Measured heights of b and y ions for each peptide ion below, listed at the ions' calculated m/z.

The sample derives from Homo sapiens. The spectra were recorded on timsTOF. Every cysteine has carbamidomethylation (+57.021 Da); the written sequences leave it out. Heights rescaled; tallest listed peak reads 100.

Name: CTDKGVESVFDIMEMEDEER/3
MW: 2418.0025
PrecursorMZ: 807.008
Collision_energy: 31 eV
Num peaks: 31
304.162 28 y2
404.661 26 y6^2
433.204 40 y3
488.724 39 b9^2
534.702 43 y8^2
548.231 19 y4
562.258 25 b10^2
591.244 19 y9^2
619.772 100 b11^2
648.758 43 y10^2
661.297 34 b6
676.314 16 b12^2
677.274 74 y5
722.292 31 y11^2
741.834 25 b13^2
790.340 11 b7
806.355 21 b14^2
808.314 49 y6
871.875 24 b15^2
877.372 69 b8
936.397 31 b16^2
937.357 33 y7
976.440 17 b9
993.910 41 b17^2
1068.397 40 y8
1123.509 17 b10
1181.481 20 y9
1238.536 6 b11
1296.508 33 y10
1351.620 11 b12
1443.577 10 y11

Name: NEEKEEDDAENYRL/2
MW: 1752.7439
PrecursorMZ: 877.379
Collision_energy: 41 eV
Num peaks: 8
244.093 100 b2
373.135 87 b3
451.266 56 y3
565.309 49 y4
630.273 8 b5
765.389 26 y6
874.342 54 b7
1124.485 84 y9

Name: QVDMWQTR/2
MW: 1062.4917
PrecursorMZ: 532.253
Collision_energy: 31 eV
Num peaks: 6
404.225 48 y3
590.305 100 y4
660.281 48 b5
721.345 70 y5
836.372 92 y6
935.440 99 y7

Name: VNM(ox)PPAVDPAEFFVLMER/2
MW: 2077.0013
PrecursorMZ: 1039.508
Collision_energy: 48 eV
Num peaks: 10
361.154 100 b3
435.202 67 y3
458.207 25 b4
548.286 62 y4
626.297 38 b6
725.365 58 b7
794.423 68 y6
1008.482 79 b10
1238.624 81 y10
1353.651 53 y11

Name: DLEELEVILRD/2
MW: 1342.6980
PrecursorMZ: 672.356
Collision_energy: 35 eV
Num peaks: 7
516.314 100 y4
729.330 62 b6
744.425 26 y6
828.399 42 b7
857.509 9 y7
986.552 50 y8
1115.594 59 y9

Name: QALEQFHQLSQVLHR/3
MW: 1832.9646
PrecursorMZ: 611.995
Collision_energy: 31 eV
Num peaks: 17
370.214 45 y6^2
425.262 19 y3
490.785 61 y8^2
524.330 35 y4
559.315 38 y9^2
570.288 32 b5
632.849 89 y10^2
652.389 50 y5
696.878 58 y11^2
739.421 100 y6
761.400 62 y12^2
761.904 34 b13^2
817.942 80 y13^2
852.505 35 y7
853.460 29 y14^2
854.416 26 b7
980.564 37 y8

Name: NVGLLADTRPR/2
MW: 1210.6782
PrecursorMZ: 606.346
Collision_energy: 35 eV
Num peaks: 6
384.224 100 b4
529.320 96 y4
715.385 23 y6
828.469 61 y7
940.521 42 b9
998.574 30 y9

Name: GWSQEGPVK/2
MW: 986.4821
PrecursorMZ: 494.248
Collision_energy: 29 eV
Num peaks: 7
331.140 24 b3
343.234 25 y3
400.255 27 y4
529.298 15 y5
588.241 19 b5
657.357 36 y6
744.389 100 y7

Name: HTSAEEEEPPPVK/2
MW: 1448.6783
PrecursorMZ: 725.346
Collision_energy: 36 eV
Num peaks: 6
239.114 25 b2
246.181 100 y2
537.340 62 y5
655.268 35 b6
913.353 86 b8
1303.580 47 b12

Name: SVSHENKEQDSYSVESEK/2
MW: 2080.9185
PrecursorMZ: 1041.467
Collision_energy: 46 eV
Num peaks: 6
363.187 46 y3
654.284 63 b6
911.422 100 b8
928.426 65 y8
1043.453 44 y9
1542.692 10 y13

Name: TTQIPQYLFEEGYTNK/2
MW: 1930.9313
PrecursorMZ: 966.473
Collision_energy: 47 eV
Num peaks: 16
261.156 46 y2
331.161 94 b3
362.203 93 y3
444.245 100 b4
541.298 52 b5
582.288 64 y5
669.357 29 b6
711.331 85 y6
832.420 78 b7
840.373 66 y7
945.504 49 b8
987.442 69 y8
1100.526 10 y9
1263.589 72 y10
1391.648 20 y11
1488.701 29 y12

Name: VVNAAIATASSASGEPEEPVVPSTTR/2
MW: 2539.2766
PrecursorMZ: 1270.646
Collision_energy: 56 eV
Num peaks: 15
384.224 59 b4
455.261 71 b5
561.299 100 y5
568.345 92 b6
639.382 51 b7
660.367 61 y6
740.430 41 b8
811.467 49 b9
856.489 52 y8
898.499 70 b10
1211.627 25 y11
1329.664 31 b15
1340.669 21 y12
1484.723 40 y14
1555.760 63 y15

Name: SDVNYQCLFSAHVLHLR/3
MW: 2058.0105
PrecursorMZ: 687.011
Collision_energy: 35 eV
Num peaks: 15
416.178 31 b4
425.262 36 y3
538.346 8 y4
637.414 29 y5
676.866 100 y11^2
740.896 65 y12^2
774.473 67 y6
822.427 58 y13^2
845.510 39 y7
879.449 39 y14^2
928.983 45 y15^2
932.542 54 y8
980.414 39 b8
1079.611 44 y9
1480.784 22 y12